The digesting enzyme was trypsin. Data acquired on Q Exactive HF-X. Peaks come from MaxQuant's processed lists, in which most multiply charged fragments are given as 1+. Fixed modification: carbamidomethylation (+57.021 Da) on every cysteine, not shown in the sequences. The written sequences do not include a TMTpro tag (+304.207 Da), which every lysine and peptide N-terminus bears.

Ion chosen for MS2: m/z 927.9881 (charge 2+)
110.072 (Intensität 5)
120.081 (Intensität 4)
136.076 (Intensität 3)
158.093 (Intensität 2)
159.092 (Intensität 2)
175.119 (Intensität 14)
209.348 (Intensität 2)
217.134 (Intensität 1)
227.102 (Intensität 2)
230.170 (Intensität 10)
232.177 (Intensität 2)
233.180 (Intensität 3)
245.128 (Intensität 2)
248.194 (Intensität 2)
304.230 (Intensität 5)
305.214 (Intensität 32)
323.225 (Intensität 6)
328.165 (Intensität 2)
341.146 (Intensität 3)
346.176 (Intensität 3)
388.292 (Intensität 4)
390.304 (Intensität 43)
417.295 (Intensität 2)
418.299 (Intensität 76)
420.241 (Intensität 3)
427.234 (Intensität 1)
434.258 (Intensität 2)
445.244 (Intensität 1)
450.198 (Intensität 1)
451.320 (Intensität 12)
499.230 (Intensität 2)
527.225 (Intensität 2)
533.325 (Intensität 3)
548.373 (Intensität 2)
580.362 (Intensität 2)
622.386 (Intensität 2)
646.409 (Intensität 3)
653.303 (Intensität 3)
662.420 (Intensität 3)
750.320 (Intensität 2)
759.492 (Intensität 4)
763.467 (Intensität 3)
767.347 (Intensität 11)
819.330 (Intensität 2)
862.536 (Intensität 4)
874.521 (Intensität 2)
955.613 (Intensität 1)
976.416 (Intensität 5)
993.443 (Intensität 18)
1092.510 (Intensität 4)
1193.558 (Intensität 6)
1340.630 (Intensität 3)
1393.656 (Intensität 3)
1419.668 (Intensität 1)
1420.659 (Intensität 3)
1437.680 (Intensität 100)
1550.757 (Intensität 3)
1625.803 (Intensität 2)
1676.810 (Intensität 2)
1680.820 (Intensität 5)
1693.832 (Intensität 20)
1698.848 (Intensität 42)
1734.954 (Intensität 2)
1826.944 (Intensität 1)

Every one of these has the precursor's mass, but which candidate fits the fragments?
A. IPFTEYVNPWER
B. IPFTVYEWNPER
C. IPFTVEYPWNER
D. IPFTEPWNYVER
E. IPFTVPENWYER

Answer: E
Matching the b and y ions to the spectrum gives 8 for A, 10 for B, 10 for C, 8 for D and 12 for E.

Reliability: 99%
Ion assignments:
  1437.68 y11
  418.30 b1
  390.30 a1
  305.21 tag ion
  993.44 y7
  175.12 y1
  767.35 y5
  1193.56 y9
  976.42 y7-NH3
  862.54 b5
  1092.51 y8
  120.08 F immonium
  1340.63 y10
  341.15 int. PEN
  136.08 Y immonium
  763.47 b4
  346.18 int. PFT
  662.42 b3
  1420.66 y11-NH3
  653.30 y4
  750.32 y5-NH3
  328.17 int. PFT-H2O
  819.33 int. PENWYE
  527.23 int. PENW
  159.09 W immonium
  227.10 int. PE
  245.13 int. PF
  158.09 y1-NH3
  1419.67 y11-H2O
  217.13 int. PF-CO
  450.20 y3-NH3
  445.24 int. PFTV